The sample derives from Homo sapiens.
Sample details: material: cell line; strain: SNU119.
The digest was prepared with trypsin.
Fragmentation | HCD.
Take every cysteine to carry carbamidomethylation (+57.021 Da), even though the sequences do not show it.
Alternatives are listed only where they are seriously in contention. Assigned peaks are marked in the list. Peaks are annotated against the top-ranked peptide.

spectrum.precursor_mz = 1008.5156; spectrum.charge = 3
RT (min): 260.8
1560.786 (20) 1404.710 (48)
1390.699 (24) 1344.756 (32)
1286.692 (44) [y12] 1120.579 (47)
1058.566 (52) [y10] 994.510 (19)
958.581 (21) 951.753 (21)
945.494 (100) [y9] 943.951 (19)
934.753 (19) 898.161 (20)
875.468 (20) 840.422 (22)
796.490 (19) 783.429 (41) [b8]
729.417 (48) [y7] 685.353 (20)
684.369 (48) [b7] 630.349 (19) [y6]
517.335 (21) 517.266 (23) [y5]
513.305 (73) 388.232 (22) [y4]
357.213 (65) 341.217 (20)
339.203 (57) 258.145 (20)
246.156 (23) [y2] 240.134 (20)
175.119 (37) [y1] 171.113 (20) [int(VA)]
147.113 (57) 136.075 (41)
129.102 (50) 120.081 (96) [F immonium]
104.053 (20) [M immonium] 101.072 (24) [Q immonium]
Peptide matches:
1. SAQQVVAVVMDM[Oxidation]FTDVDLLSEVLEAAAR, low, 45%
2. SAQQVVAVVM[Oxidation]DMFTDVDLLSEVLEAAAR, low, 45%
The doubt is over which residue is modified.
From protein: Protein FAM83H (FAM83H, Q6ZRV2)
Protein's organism: Homo sapiens